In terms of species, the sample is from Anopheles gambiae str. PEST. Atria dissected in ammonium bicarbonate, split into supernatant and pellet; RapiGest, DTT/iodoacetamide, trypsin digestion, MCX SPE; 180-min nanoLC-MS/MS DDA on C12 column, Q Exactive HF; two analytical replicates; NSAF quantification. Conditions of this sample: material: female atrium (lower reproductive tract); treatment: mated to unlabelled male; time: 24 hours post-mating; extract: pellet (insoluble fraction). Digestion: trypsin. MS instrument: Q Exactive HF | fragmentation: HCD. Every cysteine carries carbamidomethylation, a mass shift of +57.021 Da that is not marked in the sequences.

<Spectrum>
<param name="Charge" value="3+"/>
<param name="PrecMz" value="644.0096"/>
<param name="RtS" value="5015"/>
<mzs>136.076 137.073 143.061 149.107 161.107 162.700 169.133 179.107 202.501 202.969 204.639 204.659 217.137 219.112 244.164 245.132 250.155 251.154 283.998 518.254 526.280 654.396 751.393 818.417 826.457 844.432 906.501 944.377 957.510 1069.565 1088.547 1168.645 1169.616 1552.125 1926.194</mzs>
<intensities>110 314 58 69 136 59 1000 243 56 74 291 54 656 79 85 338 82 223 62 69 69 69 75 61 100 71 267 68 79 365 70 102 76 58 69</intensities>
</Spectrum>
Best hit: LMLADAFVYGQTTFKPK
Match probability: 90%
Lower-ranked matches: nothing close
Modifications: none | Chemical formula: C91H140N20O24S | Calculated mass: 1929.0070 Da | Precursor mass error: -0.0 ppm | Matched intensity: 37% | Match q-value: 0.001 | Precursor neutral mass: 1929.007 Da | Residues whose order the peaks leave open: L1-M2, L3-A4, D5-F7, G10-K15, P16-K17
Fragment annotation: 136.076 Y immonium | 217.137 a2 | 244.164 y2 | 245.132 b2 | 526.280 y9-18^2 | 751.393 y13^2 | 906.501 y8 | 1069.565 y9 | 1168.645 y10